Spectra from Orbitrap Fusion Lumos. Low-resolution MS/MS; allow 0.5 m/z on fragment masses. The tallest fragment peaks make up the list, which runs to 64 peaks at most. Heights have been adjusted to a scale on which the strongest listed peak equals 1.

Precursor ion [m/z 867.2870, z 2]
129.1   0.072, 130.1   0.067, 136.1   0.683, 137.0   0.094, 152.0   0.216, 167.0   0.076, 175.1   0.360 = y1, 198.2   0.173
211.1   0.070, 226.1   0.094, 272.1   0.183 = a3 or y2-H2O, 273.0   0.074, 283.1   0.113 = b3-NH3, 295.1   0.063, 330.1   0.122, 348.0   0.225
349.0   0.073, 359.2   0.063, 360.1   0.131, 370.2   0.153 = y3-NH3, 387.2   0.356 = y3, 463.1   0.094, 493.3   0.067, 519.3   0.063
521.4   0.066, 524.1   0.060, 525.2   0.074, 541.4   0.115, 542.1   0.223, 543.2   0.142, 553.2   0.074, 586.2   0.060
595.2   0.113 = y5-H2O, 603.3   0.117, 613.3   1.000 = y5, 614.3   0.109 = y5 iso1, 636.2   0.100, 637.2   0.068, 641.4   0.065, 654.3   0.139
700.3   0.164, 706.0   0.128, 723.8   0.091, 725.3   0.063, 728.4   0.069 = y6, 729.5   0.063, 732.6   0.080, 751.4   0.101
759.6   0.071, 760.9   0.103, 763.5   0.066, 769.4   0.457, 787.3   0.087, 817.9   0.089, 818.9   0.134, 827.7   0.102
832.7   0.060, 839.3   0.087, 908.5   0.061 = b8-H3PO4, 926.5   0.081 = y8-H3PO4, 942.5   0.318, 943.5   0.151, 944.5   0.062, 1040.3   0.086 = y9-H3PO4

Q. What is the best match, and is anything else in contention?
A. {"GNQS[Phospho]ENS[Phospho]EDPEPDR": "99%"}

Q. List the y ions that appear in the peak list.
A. y1, y3, y5 and y6.